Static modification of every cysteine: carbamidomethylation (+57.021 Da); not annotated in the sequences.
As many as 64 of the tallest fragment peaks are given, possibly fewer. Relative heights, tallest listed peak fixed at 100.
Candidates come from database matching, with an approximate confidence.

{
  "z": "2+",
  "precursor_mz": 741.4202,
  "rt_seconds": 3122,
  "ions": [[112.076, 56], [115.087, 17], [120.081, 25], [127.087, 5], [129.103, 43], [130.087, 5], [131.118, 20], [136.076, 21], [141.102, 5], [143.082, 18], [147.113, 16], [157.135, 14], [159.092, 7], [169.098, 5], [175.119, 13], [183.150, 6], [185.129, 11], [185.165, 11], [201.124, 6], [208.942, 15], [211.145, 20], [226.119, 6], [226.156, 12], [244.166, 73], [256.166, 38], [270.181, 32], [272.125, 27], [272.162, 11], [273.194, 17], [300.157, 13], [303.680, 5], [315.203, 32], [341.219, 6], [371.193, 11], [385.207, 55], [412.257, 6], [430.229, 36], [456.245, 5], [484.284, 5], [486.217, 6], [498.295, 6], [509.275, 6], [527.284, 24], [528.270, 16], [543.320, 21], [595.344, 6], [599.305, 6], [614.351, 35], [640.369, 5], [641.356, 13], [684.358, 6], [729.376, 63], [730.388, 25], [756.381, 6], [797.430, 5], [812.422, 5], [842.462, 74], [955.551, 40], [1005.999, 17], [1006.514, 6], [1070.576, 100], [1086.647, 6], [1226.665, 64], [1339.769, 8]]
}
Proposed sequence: AAIK[+27.9949]DLLDAIDAPK
Assignment confidence: very likely
Also possible: n/a
Molecular formula: C66H112N16O22
Calculated mass: 1480.8137 Da
Observed mass: 1480.826 Da
Fragment annotation:
mz,ion
115.087,a2+
129.103,y1-H2O+
130.087,y1-NH3+
141.102,internal AP-CO
143.082,b2+
147.113,y1+
157.135,internal AI-CO
169.098,internal AP
185.129,internal AI
226.156,y2-H2O+
244.166,y2+
256.166,b3+
270.181,internal IK[+27.9949]
272.125,internal K[+27.9949]D
300.157,internal LDA
315.203,y3+
341.219,internal AIK[+27.9949]
371.193,internal AIDA
385.207,internal IK[+27.9949]D
412.257,b4+
430.229,y4+
456.245,internal AIK[+27.9949]D
498.295,internal IK[+27.9949]DL
509.275,b5-H2O+
527.284,b5+
543.320,y5+
614.351,y6+
640.369,b6+
729.376,y7+
842.462,y8+
955.551,y9+
1070.576,y10+
1226.665,y11+

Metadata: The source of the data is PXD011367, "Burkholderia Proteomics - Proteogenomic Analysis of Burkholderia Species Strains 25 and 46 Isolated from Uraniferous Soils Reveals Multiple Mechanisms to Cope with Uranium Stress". Species: Burkholderia sp. H5.7(2011). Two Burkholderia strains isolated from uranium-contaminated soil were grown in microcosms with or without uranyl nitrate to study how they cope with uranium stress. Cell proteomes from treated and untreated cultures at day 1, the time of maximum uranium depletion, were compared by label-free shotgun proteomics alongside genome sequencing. Sample details: strain: SRS-46; genome: SAMN08567954; material: cells; treatment: uranyl nitrate; dose: 1000 µM uranium; time: 1 day; medium: 4 M medium with 0.04% yeast extract. The protease here was trypsin. For these measurements the instrument was Q Exactive.